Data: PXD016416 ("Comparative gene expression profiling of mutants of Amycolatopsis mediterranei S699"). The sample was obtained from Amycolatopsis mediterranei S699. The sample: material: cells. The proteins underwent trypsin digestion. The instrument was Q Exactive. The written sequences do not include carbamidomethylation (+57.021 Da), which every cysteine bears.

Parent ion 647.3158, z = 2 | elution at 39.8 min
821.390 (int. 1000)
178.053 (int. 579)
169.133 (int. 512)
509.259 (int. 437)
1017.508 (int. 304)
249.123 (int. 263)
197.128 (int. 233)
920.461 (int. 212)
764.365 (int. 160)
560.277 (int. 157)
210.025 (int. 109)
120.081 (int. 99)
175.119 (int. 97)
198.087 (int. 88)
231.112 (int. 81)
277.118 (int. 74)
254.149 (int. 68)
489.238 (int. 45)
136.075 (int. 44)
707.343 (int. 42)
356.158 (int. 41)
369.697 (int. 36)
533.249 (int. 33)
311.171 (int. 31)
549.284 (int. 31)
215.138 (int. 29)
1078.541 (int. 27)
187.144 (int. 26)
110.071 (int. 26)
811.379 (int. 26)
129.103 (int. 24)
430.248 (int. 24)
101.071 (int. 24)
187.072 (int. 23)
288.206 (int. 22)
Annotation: imm(Q) = 101.071; imm(F) = 120.081; internal PV-CO = 169.133; y1 = 175.119; internal PV = 197.128; a2 = 249.123; internal PVG = 254.149; b2 = 277.118; internal PVGG = 311.171; b3-H2O = 356.158; y4 = 489.238; y10^2+ = 509.259; y5 = 560.277; y6 = 707.343; y7 = 764.365; y8 = 821.390; y9 = 920.461; y10 = 1017.508
Possible sequences:
  EFPVGGFAGQER	99%
Elemental formula: C58H84N16O18
Mass error: +1.6 ppm
Matched intensity: 76%
Cleavages seen: 8 of 11
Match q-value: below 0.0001
Source protein: Alpha-ketoglutarate decarboxylase (kgd, A0A9R0P5B5)
Location: 440-451
Species: Amycolatopsis mediterranei
Order taken from the database: E1-F2, G9-E11